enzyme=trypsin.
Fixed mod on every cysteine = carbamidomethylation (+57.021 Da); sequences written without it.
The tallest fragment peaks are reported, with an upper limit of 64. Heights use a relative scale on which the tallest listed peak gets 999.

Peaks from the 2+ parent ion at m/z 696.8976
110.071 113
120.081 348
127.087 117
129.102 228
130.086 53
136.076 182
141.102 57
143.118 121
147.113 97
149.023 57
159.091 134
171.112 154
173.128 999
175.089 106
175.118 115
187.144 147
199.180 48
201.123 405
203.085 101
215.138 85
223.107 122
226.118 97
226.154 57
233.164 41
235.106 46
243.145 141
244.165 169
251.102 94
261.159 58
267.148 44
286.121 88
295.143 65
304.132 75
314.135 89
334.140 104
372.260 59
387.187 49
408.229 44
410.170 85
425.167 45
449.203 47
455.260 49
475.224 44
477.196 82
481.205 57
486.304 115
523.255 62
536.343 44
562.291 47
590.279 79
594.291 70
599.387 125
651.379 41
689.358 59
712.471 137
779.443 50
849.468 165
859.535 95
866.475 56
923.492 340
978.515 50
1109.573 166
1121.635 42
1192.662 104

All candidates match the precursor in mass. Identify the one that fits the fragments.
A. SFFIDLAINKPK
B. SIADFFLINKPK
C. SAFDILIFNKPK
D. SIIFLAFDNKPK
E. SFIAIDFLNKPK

Answer B: SIADFFLINKPK.

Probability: 99%
Matched peaks: F immonium at 120.081; y1-H2O at 129.102; y1-NH3 at 130.086; y1 at 147.113; a2 at 173.128; b2 at 201.123; y2-H2O at 226.154; y2 at 244.165; internal-ADF at 334.140; y3 at 372.260; b4 at 387.187; internal-FFL at 408.229; internal-DFF at 410.170; internal-ADFF at 481.205; y4 at 486.304; internal-DFFL at 523.255; y5 at 599.387; y6 at 712.471; y7 at 859.535; y9 at 1121.635; y10 at 1192.662
Further peaks fit a co-eluting peptide: AVLWGSGAYIISR (2+, m/z 696.88): b2 at 171.112; y1 at 175.118; y5 at 651.379; y7 at 779.443; y8 at 866.475; y9 at 923.492; y10 at 1109.573